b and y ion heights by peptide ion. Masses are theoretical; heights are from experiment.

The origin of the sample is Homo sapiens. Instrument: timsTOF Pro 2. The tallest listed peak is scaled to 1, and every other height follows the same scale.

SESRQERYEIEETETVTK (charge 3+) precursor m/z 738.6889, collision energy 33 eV
(448.277,0.082) <y4+>
(678.367,0.082) <y6+>
(883.895,0.598) <b14++>
(934.419,1.000) <b15++>
(983.953,0.254) <b16++>
(1034.477,0.385) <b17++>

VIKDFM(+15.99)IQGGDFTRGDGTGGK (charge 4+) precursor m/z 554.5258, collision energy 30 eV
(362.203,0.360) <y4+>
(374.191,0.814) <y8++>
(419.225,1.000) <y5+>
(456.282,0.128) <b4+>
(498.249,0.779) <y10++>
(555.762,0.965) <y11++>
(584.273,0.395) <y12++>
(591.273,0.802) <y7+>
(603.350,0.395) <b5+>
(612.784,0.686) <y13++>
(676.813,0.128) <y14++>
(747.374,0.186) <y8+>
(750.385,0.628) <b6+>
(848.422,0.512) <y9+>
(927.446,0.128) <b17++>
(1110.517,0.267) <y11+>
(1167.539,0.128) <y12+>
(1224.560,0.256) <y13+>

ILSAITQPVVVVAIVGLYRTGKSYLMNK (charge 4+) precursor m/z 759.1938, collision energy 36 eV
(314.207,0.221) <b3+>
(385.245,0.451) <b4+>
(498.329,0.407) <b5+>
(505.280,0.345) <y4+>
(599.376,0.381) <b6+>
(727.435,0.239) <b7+>
(737.398,0.823) <y12++>
(755.376,0.398) <y6+>
(765.909,0.522) <y13++>
(871.985,0.442) <y15++>
(907.503,0.345) <y16++>
(957.037,0.637) <y17++>
(1006.572,0.089) <y18++>
(1041.540,0.097) <y9+>
(1056.106,0.398) <y19++>
(1105.640,0.106) <y20++>
(1154.167,1.000) <y21++>
(1218.196,0.726) <y22++>
(1268.720,0.478) <y23++>
(1629.878,0.177) <y14+>

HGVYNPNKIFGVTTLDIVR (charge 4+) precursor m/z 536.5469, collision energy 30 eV
(229.113,0.242) <b4++>
(274.187,0.246) <y2+>
(294.156,0.270) <b3+>
(387.271,0.398) <y3+>
(391.683,0.145) <b7++>
(455.730,0.402) <b8++>
(457.219,0.223) <b4+>
(502.298,0.715) <y4+>
(512.272,0.324) <b9++>
(571.262,0.426) <b5+>
(614.317,0.098) <b11++>
(615.382,1.000) <y5+>
(668.315,0.102) <b6+>
(714.375,0.207) <b13++>
(716.430,0.211) <y6+>
(782.358,0.398) <b7+>
(817.478,0.109) <y7+>
(910.453,0.090) <b8+>
(935.497,0.043) <b17++>